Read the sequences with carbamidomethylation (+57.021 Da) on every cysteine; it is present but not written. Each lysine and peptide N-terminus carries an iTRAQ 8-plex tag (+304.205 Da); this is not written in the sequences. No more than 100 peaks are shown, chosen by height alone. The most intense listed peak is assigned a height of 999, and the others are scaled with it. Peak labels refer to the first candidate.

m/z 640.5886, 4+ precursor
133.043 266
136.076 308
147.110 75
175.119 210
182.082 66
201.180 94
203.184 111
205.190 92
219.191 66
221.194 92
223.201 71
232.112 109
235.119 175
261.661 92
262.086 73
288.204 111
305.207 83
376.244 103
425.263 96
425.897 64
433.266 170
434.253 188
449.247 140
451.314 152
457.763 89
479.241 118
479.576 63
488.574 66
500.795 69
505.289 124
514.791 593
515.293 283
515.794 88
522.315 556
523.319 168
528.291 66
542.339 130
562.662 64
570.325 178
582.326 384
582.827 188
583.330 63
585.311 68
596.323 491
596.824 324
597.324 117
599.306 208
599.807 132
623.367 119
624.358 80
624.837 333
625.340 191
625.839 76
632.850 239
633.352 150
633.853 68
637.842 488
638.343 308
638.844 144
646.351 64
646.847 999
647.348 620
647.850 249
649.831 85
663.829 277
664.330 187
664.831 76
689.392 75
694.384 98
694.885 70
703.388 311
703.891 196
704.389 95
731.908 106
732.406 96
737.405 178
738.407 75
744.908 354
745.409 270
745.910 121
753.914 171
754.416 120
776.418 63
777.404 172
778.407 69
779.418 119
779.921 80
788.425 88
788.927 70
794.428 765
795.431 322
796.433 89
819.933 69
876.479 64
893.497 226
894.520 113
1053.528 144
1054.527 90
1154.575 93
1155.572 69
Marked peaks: 175.12 is y(1) +R, 288.20 is y(2) +L, 425.26 is y(3) +H, 522.32 is y(4) +P, 261.66 is y(4)(2+), 623.37 is y(5) +T, 737.41 is y(6) +N, 794.43 is y(7) +G, 893.50 is y(8) +V, 1053.53 is y(9) +C, 1154.58 is y(10) +T, 434.25 is b(1) +E, 514.79 is b(7)(2+), 596.32 is b(8)(2+) +Y, 646.85 is b(9)(2+) +T, 703.39 is b(10)(2+) +I, 753.91 is b(11)(2+) +T, 505.29 is y(4)-NH3, 776.42 is y(7)-H2O, 777.40 is y(7)-NH3, 876.48 is y(8)-NH3, 637.84 is b(9)-H2O(2+), 694.38 is b(10)-H2O(2+), 744.91 is b(11)-H2O(2+), 235.12 is int. PH, 262.09 is int. TC, 133.04 is imm(C(cam)), 136.08 is imm(Y), 515.29 is b(7)(2+) M+1, 515.79 is b(7)(2+) M+2, 523.32 is y(4) M+1, 596.82 is b(8)(2+) M+1, 597.32 is b(8)(2+) M+2, 638.34 is b(9)-H2O(2+) M+1, 638.84 is b(9)-H2O(2+) M+2, 647.35 is b(9)(2+) M+1, 647.85 is b(9)(2+) M+2, 694.89 is b(10)-H2O(2+) M+1, 703.89 is b(10)(2+) M+1, 704.39 is b(10)(2+) M+2, 738.41 is y(6) M+1, 745.41 is b(11)-H2O(2+) M+1, 745.91 is b(11)-H2O(2+) M+2, 754.42 is b(11)(2+) M+1, 778.41 is y(7)-NH3 M+1, 795.43 is y(7) M+1, 796.43 is y(7) M+2, 1054.53 is y(9) M+1, 1155.57 is y(10) M+1
Putative peptide: EIRPGGNYTITCVGNTPHLR
Posterior probability: 99%
Modifications: only the fixed ones | Chemical formula: C103[13C]7H179N34[15N]O33S | Mass error: -3.0 ppm | Share of listed intensity explained: 65% | Backbone bonds with an ion: 14 of 19 | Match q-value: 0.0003 | Measured neutral mass: 2558.325 Da | Order taken from the database: I2-N7

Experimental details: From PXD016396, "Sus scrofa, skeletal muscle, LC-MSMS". The sample was prepared from Sus scrofa domesticus. Conditions of this sample: run type: fraction series; strain: Duroc x Landrace x Large White crossbred; material: longissimus dorsi skeletal muscle; multiplexed diets: control (1.31% lysine), lysine deficiency (0.83% lysine), lysine rescue, pooled reference; fraction: 8. The proteins were cleaved with trypsin. MS instrument: Orbitrap Fusion | fragmentation: HCD.